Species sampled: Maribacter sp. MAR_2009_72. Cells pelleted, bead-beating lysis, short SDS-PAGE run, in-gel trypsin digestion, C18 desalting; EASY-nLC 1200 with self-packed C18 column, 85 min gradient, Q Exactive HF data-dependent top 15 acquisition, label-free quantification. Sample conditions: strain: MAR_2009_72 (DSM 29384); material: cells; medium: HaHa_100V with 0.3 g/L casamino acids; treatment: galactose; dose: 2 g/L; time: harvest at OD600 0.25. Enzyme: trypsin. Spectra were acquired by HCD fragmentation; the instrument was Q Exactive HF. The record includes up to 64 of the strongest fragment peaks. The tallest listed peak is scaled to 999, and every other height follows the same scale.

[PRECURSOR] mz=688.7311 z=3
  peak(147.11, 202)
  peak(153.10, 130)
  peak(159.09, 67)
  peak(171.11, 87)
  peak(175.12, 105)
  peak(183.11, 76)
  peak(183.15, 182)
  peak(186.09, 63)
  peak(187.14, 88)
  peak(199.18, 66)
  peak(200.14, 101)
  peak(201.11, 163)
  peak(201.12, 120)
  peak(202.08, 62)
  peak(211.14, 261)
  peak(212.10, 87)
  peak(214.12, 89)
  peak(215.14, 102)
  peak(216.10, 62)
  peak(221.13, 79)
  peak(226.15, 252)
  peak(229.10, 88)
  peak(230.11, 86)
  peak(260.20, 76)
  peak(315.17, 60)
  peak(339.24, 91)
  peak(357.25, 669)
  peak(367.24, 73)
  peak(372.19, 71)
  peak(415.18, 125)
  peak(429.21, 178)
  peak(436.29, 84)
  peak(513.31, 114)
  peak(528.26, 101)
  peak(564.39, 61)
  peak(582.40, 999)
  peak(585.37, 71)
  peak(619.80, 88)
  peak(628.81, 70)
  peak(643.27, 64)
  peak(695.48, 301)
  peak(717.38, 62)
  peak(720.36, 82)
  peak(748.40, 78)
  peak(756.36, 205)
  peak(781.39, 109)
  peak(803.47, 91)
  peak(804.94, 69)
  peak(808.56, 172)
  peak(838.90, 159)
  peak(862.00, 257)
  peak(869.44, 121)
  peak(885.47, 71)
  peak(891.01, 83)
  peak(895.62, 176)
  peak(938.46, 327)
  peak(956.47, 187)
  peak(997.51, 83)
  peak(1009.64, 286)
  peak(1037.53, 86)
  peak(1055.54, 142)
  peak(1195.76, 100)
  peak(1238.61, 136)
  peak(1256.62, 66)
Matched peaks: 147.11 y1+ | 260.20 y2+ | 357.25 y3+ | 582.40 y5+ | 695.48 y6+ | 808.56 y7+ | 1009.64 y9+ | 862.00 y16++ | 211.14 b2+ | 756.36 b7+ | 869.44 b8+ | 956.47 b9+ | 1055.54 b10+ | 1256.62 b12+ | 339.24 y3-H2O+ | 938.46 b9-H2O+ | 1037.53 b10-H2O+ | 1238.61 b12-H2O+ | 183.15 a2+ | 183.11 internal-LS-H2O | 201.12 internal-LS | 202.08 internal-NS | 214.12 internal-VN | 226.15 internal-PK | 315.17 internal-NSL | 415.18 internal-PTTD | 436.29 internal-IPKP | 528.26 internal-PTTDL
What it could be:
#1 IPMPTTDLSVNSLIPKPLK (prob. 0.98)
Monoisotopic mass: 2063.1700 Da
Error: +0.7 ppm
Backbone bonds with an ion: 12 of 18
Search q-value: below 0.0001
Neutral mass: 2063.171 Da
Order taken from the database: I1-P2, P4-D7, N11-S12, P15-K16